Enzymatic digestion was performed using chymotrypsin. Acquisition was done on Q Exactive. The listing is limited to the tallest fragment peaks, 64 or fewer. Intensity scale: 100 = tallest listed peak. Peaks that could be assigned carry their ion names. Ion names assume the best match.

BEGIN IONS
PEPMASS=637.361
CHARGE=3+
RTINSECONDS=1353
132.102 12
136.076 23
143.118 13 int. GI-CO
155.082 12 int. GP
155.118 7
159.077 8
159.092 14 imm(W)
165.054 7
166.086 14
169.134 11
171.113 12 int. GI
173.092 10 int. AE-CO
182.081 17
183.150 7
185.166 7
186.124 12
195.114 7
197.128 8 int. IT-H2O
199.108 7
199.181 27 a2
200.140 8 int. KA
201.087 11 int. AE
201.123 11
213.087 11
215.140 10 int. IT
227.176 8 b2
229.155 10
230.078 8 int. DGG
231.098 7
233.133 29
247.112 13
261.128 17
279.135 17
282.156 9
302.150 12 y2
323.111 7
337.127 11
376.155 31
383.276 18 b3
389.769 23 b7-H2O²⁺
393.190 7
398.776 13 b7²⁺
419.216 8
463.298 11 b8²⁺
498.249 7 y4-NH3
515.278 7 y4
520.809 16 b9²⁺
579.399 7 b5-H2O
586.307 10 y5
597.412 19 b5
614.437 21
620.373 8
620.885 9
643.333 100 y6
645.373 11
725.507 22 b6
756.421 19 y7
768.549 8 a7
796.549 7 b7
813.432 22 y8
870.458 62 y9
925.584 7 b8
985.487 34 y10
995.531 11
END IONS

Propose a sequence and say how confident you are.
- LIRITKAEDGGIGARGPW (very high, 99%)

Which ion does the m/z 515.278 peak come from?
Peak at m/z 515.278, assigned y4: the last 4 residues (RGPW), charge 1+.

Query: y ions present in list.
y2, y4, y5, y6, y7, y8, y9 and y10.